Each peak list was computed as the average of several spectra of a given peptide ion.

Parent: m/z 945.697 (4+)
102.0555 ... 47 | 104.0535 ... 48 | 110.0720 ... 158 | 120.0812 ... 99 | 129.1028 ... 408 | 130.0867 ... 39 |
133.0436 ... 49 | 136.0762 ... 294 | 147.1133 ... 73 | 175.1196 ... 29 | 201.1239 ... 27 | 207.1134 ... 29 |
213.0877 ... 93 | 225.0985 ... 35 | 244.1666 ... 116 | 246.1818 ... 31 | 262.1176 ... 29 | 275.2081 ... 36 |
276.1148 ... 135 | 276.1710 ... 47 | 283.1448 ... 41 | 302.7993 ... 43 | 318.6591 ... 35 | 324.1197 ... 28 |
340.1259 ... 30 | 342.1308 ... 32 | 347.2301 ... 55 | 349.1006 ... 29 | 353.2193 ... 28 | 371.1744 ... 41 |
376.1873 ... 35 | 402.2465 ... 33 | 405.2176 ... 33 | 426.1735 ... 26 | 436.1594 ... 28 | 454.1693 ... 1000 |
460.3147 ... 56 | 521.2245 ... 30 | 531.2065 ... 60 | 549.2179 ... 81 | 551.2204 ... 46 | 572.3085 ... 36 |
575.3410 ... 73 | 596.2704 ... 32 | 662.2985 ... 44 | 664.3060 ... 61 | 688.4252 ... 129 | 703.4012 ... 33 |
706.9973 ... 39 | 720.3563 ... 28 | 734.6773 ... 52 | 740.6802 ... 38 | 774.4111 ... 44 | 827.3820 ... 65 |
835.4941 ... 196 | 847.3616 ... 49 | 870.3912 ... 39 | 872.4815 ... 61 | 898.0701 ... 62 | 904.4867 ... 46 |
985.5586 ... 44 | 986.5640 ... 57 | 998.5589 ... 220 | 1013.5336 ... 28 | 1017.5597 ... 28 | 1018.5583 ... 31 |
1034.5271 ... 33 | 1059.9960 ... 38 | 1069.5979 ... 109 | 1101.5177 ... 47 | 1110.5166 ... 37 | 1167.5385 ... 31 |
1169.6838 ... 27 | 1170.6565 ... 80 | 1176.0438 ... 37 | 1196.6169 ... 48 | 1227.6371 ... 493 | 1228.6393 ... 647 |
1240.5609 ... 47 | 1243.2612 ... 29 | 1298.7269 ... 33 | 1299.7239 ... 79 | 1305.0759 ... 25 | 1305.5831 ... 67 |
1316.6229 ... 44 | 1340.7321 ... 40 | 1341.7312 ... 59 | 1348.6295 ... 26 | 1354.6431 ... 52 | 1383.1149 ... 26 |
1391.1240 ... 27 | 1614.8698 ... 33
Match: KIN[Deamidated]TDC[Carbamidomethyl]DKTDGFVITHGTDTMEETAYFLDLTVK
P(correct): 0.90
Modified residues: deamidation on N3 and carbamidomethylation on C6 | Chemical formula: C164H255N39O59S2 | Bond coverage: 10 of 32 | Source protein: L-asparaginase 2 (ansB, P00805) | Protein positions: 94-126 | Organism: Escherichia coli | Order taken from the database: K1-E23
Explained peaks: 102.0555 = imm(E); 104.0535 = imm(M); 110.0720 = imm(H); 120.0812 = imm(F); 129.1028 = y1-H2O; 130.0867 = y1-NH3; 133.0436 = imm(C(cam)); 136.0762 = imm(Y); 147.1133 = y1; 246.1818 = y2; 347.2301 = y3; 376.1873 = internal FLD; 460.3147 = y4; 575.3410 = y5; 688.4252 = y6; 835.4941 = y7; 998.5589 = y8; 1069.5979 = y9; 1305.5831 = b23^2; 1383.1149 = b25-NH3^2

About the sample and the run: In terms of species, the sample is from Escherichia coli. Fragmentation mode: HCD.